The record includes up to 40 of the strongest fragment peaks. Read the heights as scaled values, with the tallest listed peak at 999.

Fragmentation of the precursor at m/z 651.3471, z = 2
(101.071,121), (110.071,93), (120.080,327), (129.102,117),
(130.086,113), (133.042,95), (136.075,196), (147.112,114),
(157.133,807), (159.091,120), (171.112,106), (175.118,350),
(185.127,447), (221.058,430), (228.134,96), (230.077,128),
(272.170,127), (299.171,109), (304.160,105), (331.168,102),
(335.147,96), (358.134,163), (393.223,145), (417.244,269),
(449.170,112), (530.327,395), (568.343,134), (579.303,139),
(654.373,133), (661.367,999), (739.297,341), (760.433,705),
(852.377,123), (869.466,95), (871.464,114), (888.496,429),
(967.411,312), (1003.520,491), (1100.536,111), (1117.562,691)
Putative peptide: ALNDQVMLLER
ID confidence: 99%
Mass error: -1.0 ppm | Matched intensity: 65% | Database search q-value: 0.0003
Fragment ions: 101.071 (imm(Q)); 157.133 (a(2)); 175.118 (y(1)); 185.127 (b(2)); 228.134 (int. LN); 230.077 (int. ND); 299.171 (b(3)); 304.160 (y(2)); 358.134 (int. NDQ); 417.244 (y(3)); 530.327 (y(4)); 661.367 (y(5)); 760.433 (y(6)); 871.464 (y(7)-NH3); 888.496 (y(7)); 1003.520 (y(8)); 1100.536 (y(9)-NH3); 1117.562 (y(9))

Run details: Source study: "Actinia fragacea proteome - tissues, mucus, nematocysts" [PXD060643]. Source organism: Actinia fragacea. The enzyme used for digestion was trypsin. Which instrument? Q Exactive HF.